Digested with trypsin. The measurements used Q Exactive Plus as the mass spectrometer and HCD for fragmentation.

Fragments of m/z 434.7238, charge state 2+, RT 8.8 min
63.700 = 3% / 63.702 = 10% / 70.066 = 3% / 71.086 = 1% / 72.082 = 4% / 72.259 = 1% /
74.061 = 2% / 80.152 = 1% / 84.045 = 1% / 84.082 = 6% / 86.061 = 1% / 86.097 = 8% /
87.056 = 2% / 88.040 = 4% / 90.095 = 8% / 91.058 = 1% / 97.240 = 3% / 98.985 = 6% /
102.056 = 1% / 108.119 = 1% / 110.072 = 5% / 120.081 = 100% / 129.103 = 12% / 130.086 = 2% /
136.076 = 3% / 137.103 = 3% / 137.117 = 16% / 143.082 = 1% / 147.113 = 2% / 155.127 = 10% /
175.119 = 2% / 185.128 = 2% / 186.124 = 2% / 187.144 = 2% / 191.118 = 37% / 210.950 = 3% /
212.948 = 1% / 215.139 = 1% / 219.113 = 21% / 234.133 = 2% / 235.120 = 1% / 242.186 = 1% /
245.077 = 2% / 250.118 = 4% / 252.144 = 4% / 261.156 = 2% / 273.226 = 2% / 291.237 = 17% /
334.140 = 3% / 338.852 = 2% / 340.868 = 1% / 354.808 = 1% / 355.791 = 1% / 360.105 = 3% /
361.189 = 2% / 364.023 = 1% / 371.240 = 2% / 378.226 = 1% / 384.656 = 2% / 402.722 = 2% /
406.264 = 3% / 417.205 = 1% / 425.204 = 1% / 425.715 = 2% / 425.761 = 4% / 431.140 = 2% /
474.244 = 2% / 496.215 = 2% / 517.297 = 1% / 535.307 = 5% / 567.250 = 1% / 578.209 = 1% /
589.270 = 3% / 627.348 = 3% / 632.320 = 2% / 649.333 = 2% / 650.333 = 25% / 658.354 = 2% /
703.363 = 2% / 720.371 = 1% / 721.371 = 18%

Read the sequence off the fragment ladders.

The uncharged mass of the precursor at m/z 434.7238 (2+) is 867.433 Da.

y ladder (C-terminus first), start = water + proton (19.018):
y1 155.127: +136.109 = K(+8.01)
y2 291.237: +136.110 = K(+8.01)
y3 406.264: +115.027 = D
y4 535.307: +129.043 = E
y5 650.333: +115.026 = D
y6 721.371: +71.038 = A
Step from the final y ion to the whole peptide (MH+): 147.07 = F

b ladder from the N-terminus, baseline proton = 1.007:
b2 219.113: +218.106 = possibly A + F
b3 334.140: +115.027 = D
b5 578.209: +244.069 = possibly D + E, or M(+15.99) + P
Remaining mass between the last b ion and MH+ - H2O: 272.22 = a gap that this step does not resolve

FADEDK[Label:13C(6)15N(2)]K[Label:13C(6)15N(2)], calculated mass 867.431 Da, is the peptide that was matched.

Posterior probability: 99%
Assignments:
120.081  immonium F
191.118  a2
650.333  y5
219.113  b2
721.371  y6
291.237  y2
137.117  y1-H2O
155.127  y1
535.307  y4
88.040  immonium D
252.144  int. DK[Label:13C(6)15N(2)]
334.140  b3
406.264  y3
360.105  int. DED
273.226  y2-H2O
425.715  p-H2O++
361.189  y6++
632.320  y5-H2O
703.363  y6-H2O
245.077  int. DE
496.215  int. DEDK[Label:13C(6)15N(2)]
431.140  int. ADED
578.209  b5
84.045  immonium E-H2O
517.297  y4-H2O
102.056  immonium E